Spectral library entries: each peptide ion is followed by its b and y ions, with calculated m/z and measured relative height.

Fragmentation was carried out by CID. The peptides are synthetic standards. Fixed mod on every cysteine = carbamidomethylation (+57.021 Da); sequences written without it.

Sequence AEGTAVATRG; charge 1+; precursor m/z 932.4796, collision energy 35
732.400   999 y(8)
857.448   200 b(9)
529.262   50 b(6)
574.331   30 y(6)
675.378   30 y(7)
430.193   20 b(5)
600.299   20 b(7)
701.346   20 b(8)
503.294   10 y(5)
861.442   10 y(9)

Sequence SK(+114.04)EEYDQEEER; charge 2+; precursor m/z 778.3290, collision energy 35
1226.481   999 y(9)
1097.438   649 y(8)
968.396   599 y(7)
805.332   569 y(6)
690.305   450 y(5)
751.326   340 b(5)
459.220   310 b(3)
866.353   280 b(6)
330.177   250 b(2)
562.247   200 y(4)
433.204   180 y(3)
304.162   140 y(2)
588.262   130 b(4)
734.813   110 y(10)(2+)
1252.496   110 b(9)
1123.454   100 b(8)
994.411   80 b(7)
1381.539   80 b(10)
691.273   60 b(10)(2+)

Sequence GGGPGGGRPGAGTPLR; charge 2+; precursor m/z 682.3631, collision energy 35
768.436   999 y(8)
596.290   440 b(8)
1189.607   320 b(15)
979.470   280 b(13)
625.342   140 y(14)(2+)
385.256   130 y(3)
596.831   120 y(13)(2+)
543.325   90 y(5)
750.364   80 b(10)
653.852   60 y(15)(2+)
878.423   60 b(12)
924.537   60 y(9)
383.167   50 b(6)
440.189   50 b(7)
595.307   50 b(15)(2+)
821.401   50 b(11)
326.146   40 b(5)
519.794   40 y(11)(2+)
614.362   40 y(6)
486.303   30 y(4)
491.283   30 y(10)(2+)
269.124   20 b(4)
298.649   20 b(8)(2+)
384.722   20 y(8)(2+)
462.772   20 y(9)(2+)
490.239   20 b(13)(2+)
538.765   20 b(14)(2+)
671.383   20 y(7)
693.343   20 b(9)
981.559   20 y(10)
288.203   10 y(2)

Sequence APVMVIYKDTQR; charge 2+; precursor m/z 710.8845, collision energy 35
923.495   999 y(7)
810.410   919 y(6)
647.347   450 y(5)
1022.563   450 y(8)
404.225   440 y(3)
519.252   430 y(4)
1017.544   360 b(9)
577.305   320 y(9)(2+)
498.274   310 b(5)
675.366   310 y(11)(2+)
611.359   280 b(6)
1153.603   280 y(9)
399.206   220 b(4)
511.785   160 y(8)(2+)
774.422   150 b(7)
1252.672   100 y(10)
268.166   80 b(3)
626.840   80 y(10)(2+)
902.517   80 b(8)
303.178   40 y(2)
1246.650   40 b(11)
1118.591   30 b(10)
405.709   20 y(6)(2+)
462.251   20 y(7)(2+)

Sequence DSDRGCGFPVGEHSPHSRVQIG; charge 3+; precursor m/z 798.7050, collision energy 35
893.495   999 y(8)
751.310   760 b(14)(2+)
707.794   422 b(13)(2+)
895.336   408 b(8)
980.527   380 y(9)
1277.521   281 b(12)
750.389   225 y(14)(2+)
659.383   141 y(6)
1039.466   141 b(19)(2+)
1091.458   141 b(10)
1103.496   141 b(20)(2+)
868.366   113 b(16)(2+)
652.329   99 y(12)(2+)
989.932   99 b(18)(2+)
559.297   84 y(10)(2+)
691.246   70 b(6)
748.268   70 b(7)
960.960   70 y(18)(2+)
1117.586   70 y(10)
398.725   56 y(7)(2+)
447.251   56 y(8)(2+)
572.352   56 y(5)
1148.479   56 b(11)
496.698   42 b(9)(2+)
1303.650   42 y(12)
1414.580   42 b(13)
448.172   28 b(8)(2+)
474.194   28 b(4)
546.232   28 b(10)(2+)
574.743   28 b(11)(2+)
639.264   28 b(12)(2+)
852.434   28 y(16)(2+)
490.767   14 y(9)(2+)
531.216   14 b(5)
623.818   14 y(11)(2+)
823.924   14 y(15)(2+)
911.882   14 b(17)(2+)
932.450   14 y(17)(2+)

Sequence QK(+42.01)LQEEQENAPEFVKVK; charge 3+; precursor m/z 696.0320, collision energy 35
894.462   999 y(15)(2+)
846.508   819 y(7)
837.920   649 y(14)(2+)
773.891   629 y(13)(2+)
423.758   330 y(7)(2+)
620.413   330 y(5)
374.276   190 y(3)
644.848   190 y(11)(2+)
798.399   190 b(6)
709.370   160 y(12)(2+)
917.545   160 y(8)
669.357   150 b(5)
1031.588   140 y(9)
473.345   120 y(4)
580.819   120 y(10)(2+)
516.298   110 y(9)(2+)
970.492   110 b(16)(2+)
749.456   100 y(6)
585.275   90 b(9)(2+)
856.910   80 b(14)(2+)
459.276   70 y(8)(2+)
299.171   60 b(2)
412.255   60 b(3)
540.314   60 b(4)
807.376   60 b(13)(2+)
920.957   60 b(15)(2+)
926.458   60 b(7)
979.515   60 y(16)(2+)
246.181   50 y(2)
1160.631   50 y(10)
1240.580   50 b(10)
375.231   40 y(6)(2+)
399.703   40 b(6)(2+)
528.254   40 b(8)(2+)
1055.500   30 b(8)
270.661   20 b(4)(2+)
335.182   20 b(5)(2+)
463.733   20 b(7)(2+)
733.842   20 b(12)(2+)
1169.543   20 b(9)
1288.690   20 y(11)
310.710   10 y(5)(2+)

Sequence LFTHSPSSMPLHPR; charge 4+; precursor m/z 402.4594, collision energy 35
449.559   999 y(12)(3+)
498.582   460 y(13)(3+)
499.266   210 b(4)
341.180   120 y(9)(3+)
261.160   100 b(2)
310.187   100 y(5)(2+)
511.266   80 y(9)(2+)
370.190   70 y(10)(3+)
272.172   50 y(2)
554.782   50 y(10)(2+)
619.367   50 y(5)
415.877   40 y(11)(3+)
293.653   30 b(5)(2+)
409.231   30 y(3)
261.661   20 y(4)(2+)
342.179   20 b(6)(2+)
385.695   20 b(7)(2+)
419.224   20 y(7)(2+)
445.889   20 b(12)(3+)
462.740   20 y(8)(2+)
586.298   20 b(5)
175.119   10 y(1)
205.119   10 y(3)(2+)
279.818   10 y(7)(3+)
375.708   10 y(6)(2+)

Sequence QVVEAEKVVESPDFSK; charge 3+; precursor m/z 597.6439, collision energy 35
782.399   999 y(14)(2+)
809.368   636 y(7)
732.864   545 y(13)(2+)
668.343   424 y(12)(2+)
680.325   394 y(6)
908.436   242 y(8)
381.213   151 y(3)
632.825   151 y(11)(2+)
454.722   121 y(8)(2+)
568.303   121 y(10)(2+)
593.293   91 y(5)
228.134   61 b(2)
297.150   61 y(5)(2+)
327.203   61 b(3)
456.245   61 b(4)
504.256   61 y(9)(2+)
656.325   61 b(6)
340.666   30 y(6)(2+)
491.782   30 b(9)(2+)
496.240   30 y(4)
831.933   30 y(15)(2+)
1007.504   30 y(9)

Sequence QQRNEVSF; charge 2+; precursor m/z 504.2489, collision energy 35
421.709   999 b(7)(2+)
481.229   669 y(4)
413.226   589 b(3)
264.138   549 b(4)(2+)
166.086   400 y(1)
253.118   350 y(2)
755.379   270 b(6)
842.411   230 b(7)
378.193   150 b(6)(2+)
440.220   130 y(7)(2+)
879.432   110 y(7)
376.190   90 y(6)(2+)
257.124   40 b(2)
527.268   30 b(4)
656.311   30 b(5)
751.373   30 y(6)
352.187   20 y(3)
595.272   20 y(5)
328.659   10 b(5)(2+)

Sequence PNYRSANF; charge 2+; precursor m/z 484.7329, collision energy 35
402.193   999 b(7)(2+)
757.363   621 y(6)
689.337   486 b(6)
803.379   405 b(7)
871.406   364 y(7)
212.103   297 b(2)
531.267   216 b(4)
166.086   189 y(1)
594.299   189 y(5)
280.129   162 y(2)
345.172   81 b(6)(2+)
375.166   67 b(3)
618.299   67 b(5)
438.198   40 y(4)
309.653   27 b(5)(2+)